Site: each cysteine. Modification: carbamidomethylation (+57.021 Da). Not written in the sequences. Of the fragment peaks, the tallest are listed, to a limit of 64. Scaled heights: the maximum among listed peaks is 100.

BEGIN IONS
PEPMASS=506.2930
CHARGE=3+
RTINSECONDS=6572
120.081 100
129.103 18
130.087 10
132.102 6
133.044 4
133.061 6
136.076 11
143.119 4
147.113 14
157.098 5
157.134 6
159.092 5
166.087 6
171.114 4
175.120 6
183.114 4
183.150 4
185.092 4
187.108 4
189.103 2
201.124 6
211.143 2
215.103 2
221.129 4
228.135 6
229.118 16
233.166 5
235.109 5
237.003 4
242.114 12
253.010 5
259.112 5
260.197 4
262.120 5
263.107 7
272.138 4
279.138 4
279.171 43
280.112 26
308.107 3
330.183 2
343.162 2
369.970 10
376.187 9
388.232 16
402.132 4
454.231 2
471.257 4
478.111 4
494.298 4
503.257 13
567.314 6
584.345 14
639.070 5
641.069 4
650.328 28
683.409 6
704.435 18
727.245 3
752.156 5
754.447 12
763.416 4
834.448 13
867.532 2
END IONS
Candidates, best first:
* KLDNLVAIFDVNR, 0.99
Modified residues: none
Elemental formula: C68H113N19O20
Calculated mass: 1515.8409 Da
Precursor error: +10.7 ppm
Intensity explained: 42%
Specificity: one end was not made by the enzyme
Stretches of unproven order: K1-N4, V11-N12
Explained peaks:
120.08 immonium F
175.12 y1
272.14 y2-NH3
343.16 internal LDN
376.19 internal IFD
388.23 y3
454.23 b4-NH3
471.26 b4
503.26 y4
567.31 b5-NH3
584.35 b5
650.33 y5
683.41 b6
754.45 b7
763.42 y6
834.45 y7
867.53 b8

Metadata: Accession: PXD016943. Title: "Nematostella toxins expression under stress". Source species: Nematostella vectensis. The sample: material: whole polyps (3 females pooled); strain: North Carolina population; treatment: control (20 °C, normal conditions). The enzyme used for digestion was trypsin. Data were collected with HCD fragmentation on Q Exactive.